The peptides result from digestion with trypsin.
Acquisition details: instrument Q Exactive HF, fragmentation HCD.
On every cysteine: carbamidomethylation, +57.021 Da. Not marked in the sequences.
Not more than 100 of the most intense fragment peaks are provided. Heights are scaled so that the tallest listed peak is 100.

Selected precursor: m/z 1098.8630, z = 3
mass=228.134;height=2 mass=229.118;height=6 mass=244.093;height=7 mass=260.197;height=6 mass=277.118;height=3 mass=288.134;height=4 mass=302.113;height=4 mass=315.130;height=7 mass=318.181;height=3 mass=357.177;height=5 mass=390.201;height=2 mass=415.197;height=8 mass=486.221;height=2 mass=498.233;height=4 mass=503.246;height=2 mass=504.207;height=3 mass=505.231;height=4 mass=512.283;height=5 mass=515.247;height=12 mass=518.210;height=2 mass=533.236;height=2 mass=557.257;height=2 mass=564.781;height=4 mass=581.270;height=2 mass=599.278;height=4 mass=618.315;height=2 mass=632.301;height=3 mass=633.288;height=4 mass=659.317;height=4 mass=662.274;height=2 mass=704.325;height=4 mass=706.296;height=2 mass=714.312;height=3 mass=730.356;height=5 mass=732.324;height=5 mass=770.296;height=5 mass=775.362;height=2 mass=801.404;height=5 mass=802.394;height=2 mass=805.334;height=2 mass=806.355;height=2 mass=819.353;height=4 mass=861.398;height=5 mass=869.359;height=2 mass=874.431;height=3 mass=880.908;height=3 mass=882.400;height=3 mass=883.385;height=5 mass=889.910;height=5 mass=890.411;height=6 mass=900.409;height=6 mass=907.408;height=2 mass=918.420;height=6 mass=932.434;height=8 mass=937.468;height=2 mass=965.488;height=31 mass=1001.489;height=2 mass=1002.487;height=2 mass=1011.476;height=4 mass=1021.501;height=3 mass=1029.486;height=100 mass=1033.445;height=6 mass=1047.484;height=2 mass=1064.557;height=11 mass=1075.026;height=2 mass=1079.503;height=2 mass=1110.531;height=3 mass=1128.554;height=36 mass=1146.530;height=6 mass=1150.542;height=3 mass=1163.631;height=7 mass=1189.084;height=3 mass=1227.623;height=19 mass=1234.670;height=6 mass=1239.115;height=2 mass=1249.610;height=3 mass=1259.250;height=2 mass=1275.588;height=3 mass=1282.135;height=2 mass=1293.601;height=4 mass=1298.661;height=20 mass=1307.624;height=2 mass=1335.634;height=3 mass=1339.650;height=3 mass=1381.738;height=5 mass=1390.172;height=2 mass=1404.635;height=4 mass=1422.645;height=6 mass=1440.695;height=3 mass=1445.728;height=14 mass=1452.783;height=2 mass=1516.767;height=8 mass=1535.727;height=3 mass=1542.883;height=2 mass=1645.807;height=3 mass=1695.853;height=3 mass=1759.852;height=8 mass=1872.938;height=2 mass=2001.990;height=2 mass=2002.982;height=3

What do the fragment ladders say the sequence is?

A precursor at m/z 1098.8630 with charge 3+ means a neutral mass of 3293.567 Da.

With water plus a proton (19.018) as the starting point, the y ladder from the C-terminus reads:
y2 260.197: +241.179 = tentatively K + L/I, order unknown
y4 512.283: +252.086 = tentatively D + H, order unknown
y5 659.317: +147.034 = M(+15.99)
y6 730.356: +71.039 = A
y8 932.434: +202.078 = tentatively A + M, or D + S, or T + T, order unknown
y9 1029.486: +97.052 = P
y10 1128.554: +99.068 = V
y11 1227.623: +99.069 = V
y12 1298.661: +71.038 = A
y13 1445.728: +147.067 = F
y14 1516.767: +71.039 = A
y15 1645.807: +129.040 = E
y16 1759.852: +114.045 = N
y17 1872.938: +113.086 = L/I
y18 2001.990: +129.052 = E
Intact peptide (MH+) less the final y ion: 1292.58 = a gap, left open

b ladder, starting at 1.007 for a proton, read from the N-terminus:
b2 229.118: +228.111 = tentatively D + L/I, or E + V, or M + P, order unknown
b3 415.197: +186.079 = W
b? 732.324: +317.127 = tentatively M + W, order unknown
b? 819.353: +87.029 = S
b? 918.420: +99.067 = V
b? 1033.445: +115.025 = D
b? 1146.530: +113.085 = L/I
b? 1293.601: +147.071 = F
b? 1422.645: +129.044 = E
b? 1535.727: +113.082 = L/I

Together the steps give {228.111}W{317.127}SVDLFELNEAFAVVP{202.078}AM[Oxidation]{252.086}{241.179}, with each open stretch written as its mass. L is written for L/I.

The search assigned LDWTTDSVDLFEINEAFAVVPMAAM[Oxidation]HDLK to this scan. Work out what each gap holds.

LD accounts for the 228.111 gap (calc. 228.111).
TTD accounts for the 317.127 gap (calc. 317.122).
MA accounts for the 202.078 gap (calc. 202.078).
HD accounts for the 252.086 gap (calc. 252.086).
LK accounts for the 241.179 gap (calc. 241.179).
Whole peptide: calculated 3293.562 Da, measured 3293.567.

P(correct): 0.99
Peak identities:
228.134  int(IN)
229.118  b2
244.093  int(NE)
260.197  y2
277.118  int(FE)
288.134  int(WT)
302.113  int(DW)
315.130  int(NEA)
318.181  int(FAV)
357.177  int(EIN)
390.201  int(LFE)
415.197  b3
486.221  int(EINE)
498.233  b4-H2O
504.207  int(DWTT)
505.231  int(DLFE)
512.283  y4
515.247  y9++
518.210  int(PMAAM[Oxidation])
564.781  y10++
599.278  b5-H2O
659.317  y5
704.325  a6
714.312  b6-H2O
730.356  y6
732.324  b6
819.353  b7
900.409  b8-H2O
918.420  b8
932.434  y8
965.488  y9-CH4SO
1001.489  y18++
1011.476  y9-H2O
1029.486  y9
1033.445  b9
1064.557  y10-CH4SO
1075.026  y19++
1128.554  y10
1146.530  b10
1163.631  y11-CH4SO
1189.084  y21++
1227.623  y11
1234.670  y12-CH4SO
1275.588  b11-H2O
1282.135  y23++
1293.601  b11
1298.661  y12
1339.650  y24++
1381.738  y13-CH4SO
1390.172  y25++
1404.635  b12-H2O
1422.645  b12
1440.695  y26++
1445.728  y13
1516.767  y14
1535.727  b13
1645.807  y15
1695.853  y16-CH4SO
1759.852  y16
1872.938  y17
2001.990  y18
2002.982  y18 iso1